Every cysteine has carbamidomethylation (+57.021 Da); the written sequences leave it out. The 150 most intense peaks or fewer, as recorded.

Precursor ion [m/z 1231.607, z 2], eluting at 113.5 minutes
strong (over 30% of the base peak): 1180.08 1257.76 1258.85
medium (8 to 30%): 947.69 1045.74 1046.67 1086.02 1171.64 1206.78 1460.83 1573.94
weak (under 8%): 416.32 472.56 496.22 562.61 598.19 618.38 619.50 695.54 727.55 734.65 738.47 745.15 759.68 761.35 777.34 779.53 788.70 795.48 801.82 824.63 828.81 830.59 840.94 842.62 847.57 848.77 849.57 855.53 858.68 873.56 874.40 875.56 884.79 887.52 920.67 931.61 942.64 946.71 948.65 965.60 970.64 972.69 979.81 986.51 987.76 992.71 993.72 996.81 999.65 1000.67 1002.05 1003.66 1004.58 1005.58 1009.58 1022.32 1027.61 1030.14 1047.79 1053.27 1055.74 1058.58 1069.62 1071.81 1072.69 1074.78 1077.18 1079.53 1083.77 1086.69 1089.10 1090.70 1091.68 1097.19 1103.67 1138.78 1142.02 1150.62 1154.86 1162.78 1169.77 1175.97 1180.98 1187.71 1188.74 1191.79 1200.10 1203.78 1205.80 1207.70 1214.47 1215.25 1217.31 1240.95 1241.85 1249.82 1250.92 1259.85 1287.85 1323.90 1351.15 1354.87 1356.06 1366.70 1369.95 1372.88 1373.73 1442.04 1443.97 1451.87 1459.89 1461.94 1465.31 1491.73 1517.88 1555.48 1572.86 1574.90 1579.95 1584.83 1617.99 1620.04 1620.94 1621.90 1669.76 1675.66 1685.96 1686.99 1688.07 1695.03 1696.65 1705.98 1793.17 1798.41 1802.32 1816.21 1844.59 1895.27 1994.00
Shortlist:
- YEQLNELLSDPDVVNDSDKLR - 99%
Formula: C105H168N28O40
Calculated monoisotopic mass: 2461.1973 Da
Share of listed intensity explained: 20%
Cleavages seen: 9 of 20
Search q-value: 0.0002
Taxon: Staphylococcus aureus
Precursor neutral mass: 2461.199 Da
Order not fixed by the main ion series: Y1-E2, Q3-E6, P11-D12, N15-R21
Peak assignments: 847.57 [y7], 873.56 [b7-NH3], 946.71 [y8], 1003.66 [b8], 1004.58 [b8 iso1], 1045.74 [y9], 1046.67 [y9 iso1], 1072.69 [b9-H2O], 1086.02 [y19++], 1187.71 [b10-H2O], 1188.74 [b10-NH3], 1205.80 [b10], 1257.76 [y11], 1354.87 [y12-H2O], 1372.88 [y12], 1459.89 [y13], 1572.86 [y14], 1685.96 [y15]

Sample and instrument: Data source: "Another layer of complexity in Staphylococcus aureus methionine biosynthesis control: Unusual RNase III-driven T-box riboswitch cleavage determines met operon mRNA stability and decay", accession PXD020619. The sample material stems from Staphylococcus aureus subsp. aureus str. Newman. Protease used: trypsin. Peptides were fragmented with CID. Fragments were measured at unit resolution, so match them within 0.5 m/z.